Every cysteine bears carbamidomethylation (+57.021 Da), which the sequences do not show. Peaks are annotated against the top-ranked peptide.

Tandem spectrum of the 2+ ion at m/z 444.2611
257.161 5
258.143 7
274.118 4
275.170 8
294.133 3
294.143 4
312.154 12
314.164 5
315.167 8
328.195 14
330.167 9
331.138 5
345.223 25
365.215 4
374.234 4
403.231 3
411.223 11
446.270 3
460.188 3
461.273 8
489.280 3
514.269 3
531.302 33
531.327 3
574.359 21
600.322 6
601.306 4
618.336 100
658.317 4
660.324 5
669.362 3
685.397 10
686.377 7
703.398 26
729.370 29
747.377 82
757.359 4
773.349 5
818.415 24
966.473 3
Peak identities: 275.170 -> y2, 374.234 -> y3, 461.273 -> y4, 574.359 -> y5, 703.398 -> y6, 257.161 -> y2-H2O, 258.143 -> y2-NH3, 685.397 -> y6-H2O, 686.377 -> y6-NH3
Candidate: AIELSVQK
Match probability: 0.99
Calculated monoisotopic mass: 886.5124 Da
Precursor error: -5.3 ppm
From protein: Septin homolog spn3 (spn3, P48008)

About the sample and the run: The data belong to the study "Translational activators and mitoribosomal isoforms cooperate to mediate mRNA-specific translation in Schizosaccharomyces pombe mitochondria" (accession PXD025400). The biological source of the sample is Schizosaccharomyces pombe 927. Sample conditions: material: mitochondria; extract: anti-cMyc immunoprecipitate. Digestion of the proteins employed trypsin. These spectra were measured on timsTOF Pro.